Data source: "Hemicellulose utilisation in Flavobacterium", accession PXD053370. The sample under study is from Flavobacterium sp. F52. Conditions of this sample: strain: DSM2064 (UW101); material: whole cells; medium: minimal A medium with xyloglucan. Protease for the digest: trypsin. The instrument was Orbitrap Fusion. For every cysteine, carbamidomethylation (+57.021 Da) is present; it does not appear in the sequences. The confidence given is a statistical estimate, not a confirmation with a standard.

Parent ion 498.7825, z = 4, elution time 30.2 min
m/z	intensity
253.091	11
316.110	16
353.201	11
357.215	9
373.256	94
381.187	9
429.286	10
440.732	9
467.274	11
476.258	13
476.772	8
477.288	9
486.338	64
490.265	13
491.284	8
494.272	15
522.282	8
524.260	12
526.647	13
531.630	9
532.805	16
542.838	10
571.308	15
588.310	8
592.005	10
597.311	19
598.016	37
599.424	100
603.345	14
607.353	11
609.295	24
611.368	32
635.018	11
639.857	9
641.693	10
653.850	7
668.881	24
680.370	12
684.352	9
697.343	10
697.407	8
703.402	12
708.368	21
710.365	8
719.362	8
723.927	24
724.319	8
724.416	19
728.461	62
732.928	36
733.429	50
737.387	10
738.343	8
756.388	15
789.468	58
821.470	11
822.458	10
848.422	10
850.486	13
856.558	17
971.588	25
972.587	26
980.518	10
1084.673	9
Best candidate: AEDVIKDHIDKELIVVR, probability 99%
Chemical formula: C88H150N24O28; Calculated monoisotopic mass: 1991.1051 Da; Error: -2.1 ppm; Share of listed intensity explained: 64%; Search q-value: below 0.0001; Residues the ladder does not order: A1-E2, V15-R17
Explained peaks: 373.256 -> y3+ | 486.338 -> y4+ | 599.424 -> y5+ | 728.461 -> y6+ | 856.558 -> y7+ | 971.588 -> y8+ | 1084.673 -> y9+ | 542.838 -> y9++ | 611.368 -> y10++ | 668.881 -> y11++ | 732.928 -> y12++ | 789.468 -> y13++ | 526.647 -> y13+++ | 598.016 -> y15+++ | 316.110 -> b3+ | 697.343 -> b12++ | 477.288 -> y8-H2O++ | 723.927 -> y12-H2O++ | 724.416 -> y12-NH3++ | 494.272 -> precursor-H2O++++ | 253.091 -> int(DH) | 357.215 -> int(IKD) | 381.187 -> int(KDH) | 733.429 -> y12++ 13C | 972.587 -> y8+ 13C